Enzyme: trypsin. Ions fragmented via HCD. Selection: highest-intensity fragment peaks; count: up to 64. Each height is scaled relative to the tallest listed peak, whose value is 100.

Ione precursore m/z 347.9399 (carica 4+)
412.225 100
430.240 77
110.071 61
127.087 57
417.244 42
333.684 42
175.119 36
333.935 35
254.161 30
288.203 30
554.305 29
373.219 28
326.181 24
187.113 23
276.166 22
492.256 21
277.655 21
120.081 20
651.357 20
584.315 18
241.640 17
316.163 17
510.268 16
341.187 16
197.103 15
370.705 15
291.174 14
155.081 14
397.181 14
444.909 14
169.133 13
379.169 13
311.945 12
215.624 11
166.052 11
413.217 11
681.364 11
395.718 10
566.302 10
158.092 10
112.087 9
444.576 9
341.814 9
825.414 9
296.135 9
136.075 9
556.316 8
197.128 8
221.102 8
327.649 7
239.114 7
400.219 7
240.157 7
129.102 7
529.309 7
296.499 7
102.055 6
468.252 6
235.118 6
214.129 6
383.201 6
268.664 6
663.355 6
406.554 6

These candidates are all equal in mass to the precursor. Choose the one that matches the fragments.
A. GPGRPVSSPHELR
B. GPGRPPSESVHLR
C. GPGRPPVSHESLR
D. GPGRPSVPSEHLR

A, sequence GPGRPVSSPHELR.

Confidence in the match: near certain
Identified fragments: 175.119 is y1+ +R, 288.203 is y2+ +L, 417.244 is y3+ +E, 554.305 is y4+ +H, 277.655 is y4++, 825.414 is y7+ +SSP, 413.217 is y7++, 341.187 is y9+++ +PV, 412.225 is y11+++ +GR, 444.576 is y12+++ +P, 333.684 is y12++++, 155.081 is b2+ +GP, 651.357 is b7+, 326.181 is b7++, 158.092 is y1-NH3+, 400.219 is y3-NH3+, 127.087 is a2+, 169.133 is internal-PV-CO, 197.128 is internal-PV, 214.129 is internal-GR, 235.118 is internal-PH, 254.161 is internal-RP, 102.055 is immonium E, 110.071 is immonium H, 112.087 is immonium R-NH3, 333.935 is y12++++ isotope, 444.909 is y12+++ isotope